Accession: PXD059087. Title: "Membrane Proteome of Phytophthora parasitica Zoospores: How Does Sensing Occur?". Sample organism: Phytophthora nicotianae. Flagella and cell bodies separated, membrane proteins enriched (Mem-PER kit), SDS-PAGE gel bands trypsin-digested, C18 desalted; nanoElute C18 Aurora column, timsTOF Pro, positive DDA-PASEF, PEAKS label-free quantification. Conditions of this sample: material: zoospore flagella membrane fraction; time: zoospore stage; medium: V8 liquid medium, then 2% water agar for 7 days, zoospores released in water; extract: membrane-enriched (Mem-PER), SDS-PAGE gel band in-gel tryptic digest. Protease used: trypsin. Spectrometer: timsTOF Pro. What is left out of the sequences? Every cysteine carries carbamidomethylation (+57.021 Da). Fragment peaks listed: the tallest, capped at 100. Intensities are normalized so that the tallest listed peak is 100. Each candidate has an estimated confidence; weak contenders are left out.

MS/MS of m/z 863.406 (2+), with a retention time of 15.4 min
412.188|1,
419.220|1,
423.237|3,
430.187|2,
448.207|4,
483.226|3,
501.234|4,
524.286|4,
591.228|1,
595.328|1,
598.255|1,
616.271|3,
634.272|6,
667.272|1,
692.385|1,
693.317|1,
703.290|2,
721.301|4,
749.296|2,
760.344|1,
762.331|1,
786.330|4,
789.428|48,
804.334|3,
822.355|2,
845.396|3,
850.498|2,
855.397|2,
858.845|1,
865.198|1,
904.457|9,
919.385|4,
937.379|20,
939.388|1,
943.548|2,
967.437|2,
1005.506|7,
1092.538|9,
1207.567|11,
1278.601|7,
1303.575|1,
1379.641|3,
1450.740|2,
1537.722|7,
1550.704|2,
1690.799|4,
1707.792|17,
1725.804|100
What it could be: {"STSATADSTDPPATTFR": "99%"}
Mods: none
Chemical formula: C71H112N20O30
Theoretical neutral mass: 1724.7853 Da
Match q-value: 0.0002
Neutral mass: 1724.797 Da
Annotation:
parent+	1725.804
y7+	789.428
b10+	937.379
y11+	1207.567
y10+	1092.538
y8+	904.457
y15+	1537.722
y9+	1005.506
y12+	1278.601
b7+	634.272
b6-H2O+	501.234
y4+	524.286
b8+	721.301
b5+	448.207
b9-H2O+	804.334
y13+	1379.641
y3+	423.237
b9+	822.355
b8-H2O+	703.290
y5+	595.328
b14+	1303.575